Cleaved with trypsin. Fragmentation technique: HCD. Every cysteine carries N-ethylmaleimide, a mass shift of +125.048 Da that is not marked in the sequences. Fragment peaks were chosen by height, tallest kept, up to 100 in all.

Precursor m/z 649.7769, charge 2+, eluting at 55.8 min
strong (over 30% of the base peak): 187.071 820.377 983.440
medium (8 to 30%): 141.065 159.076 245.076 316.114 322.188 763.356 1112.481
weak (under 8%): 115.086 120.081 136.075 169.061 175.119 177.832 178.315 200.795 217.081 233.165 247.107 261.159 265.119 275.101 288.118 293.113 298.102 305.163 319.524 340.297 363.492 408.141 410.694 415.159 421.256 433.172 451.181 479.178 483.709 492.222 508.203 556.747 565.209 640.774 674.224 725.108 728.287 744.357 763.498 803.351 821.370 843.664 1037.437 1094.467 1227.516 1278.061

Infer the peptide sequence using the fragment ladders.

The neutral mass calculated from the precursor m/z 649.7769 and charge 2+ is 1297.539 Da.

The y ladder begins at 19.018 (water plus a proton) and is read from the C-terminus:
y1 175.119: +156.101 = R
y2 322.188: +147.069 = F
y3 421.256: +99.068 = V
y5 763.356: +342.100 = a gap that may be C(+125.05) + N (this step gives no order)
y6 820.377: +57.021 = G
y7 983.440: +163.063 = Y
y8 1112.481: +129.041 = E
y9 1227.516: +115.035 = D
Remaining mass between the last y ion and MH+: 71.03 = A

From the N-terminus, the b series, with one proton (1.007) as its origin:
b ion 187.071: +186.064 = a gap that may be W, or A + D, or E + G (this step gives no order)
b ion 316.114: +129.043 = E
b ion 479.178: +163.064 = Y

So far the sequence reads ADEYG[342.100 Da]VFR, with masses in place of the unread parts.

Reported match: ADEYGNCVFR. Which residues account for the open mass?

342.100 = NC[Nethylmaleimide] (calculated 342.100)
Total: 1297.540 Da calculated, 1297.539 Da from the precursor.

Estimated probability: 99%
Assigned peaks: 175.119 (y1+) | 322.188 (y2+) | 421.256 (y3+) | 763.356 (y5+) | 820.377 (y6+) | 410.694 (y6++) | 983.440 (y7+) | 492.222 (y7++) | 1112.481 (y8+) | 556.747 (y8++) | 1227.516 (y9+) | 187.071 (b2+) | 316.114 (b3+) | 479.178 (b4+) | 305.163 (y2-NH3+) | 803.351 (y6-NH3+) | 483.709 (y7-NH3++) | 1094.467 (y8-H2O+) | 169.061 (b2-H2O+) | 298.102 (b3-H2O+) | 159.076 (a2+) | 288.118 (a3+) | 451.181 (a4+) | 640.774 (precursor-H2O++) | 217.081 (internal DE-CO) | 245.076 (internal DE) | 265.119 (internal EY-CO) | 275.101 (internal EY-H2O) | 293.113 (internal EY) | 408.141 (internal DEY) | 120.081 (imm. F) | 136.075 (imm. Y)